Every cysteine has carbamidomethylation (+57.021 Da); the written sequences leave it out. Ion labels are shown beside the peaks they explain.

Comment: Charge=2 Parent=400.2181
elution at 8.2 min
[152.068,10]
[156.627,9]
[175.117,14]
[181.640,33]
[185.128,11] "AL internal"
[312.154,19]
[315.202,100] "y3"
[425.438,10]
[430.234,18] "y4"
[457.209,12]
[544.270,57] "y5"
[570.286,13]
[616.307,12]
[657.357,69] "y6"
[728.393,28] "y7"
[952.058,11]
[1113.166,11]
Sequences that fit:
1) AALNDPAK | high
Modifications: none | Formula: C34H58N10O12 | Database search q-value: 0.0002 | Taxon: Saccharomyces cerevisiae | Order not shown by the fragments: P6-K8

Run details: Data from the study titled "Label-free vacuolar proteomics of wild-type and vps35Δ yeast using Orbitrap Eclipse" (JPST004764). In terms of species, the sample is from Saccharomyces cerevisiae. The sample: strain: BY4741; material: isolated vacuoles; genotype: vps35 deletion; time: stationary phase. Proteolysis: trypsin. Instrument and fragmentation method: Orbitrap Eclipse, HCD.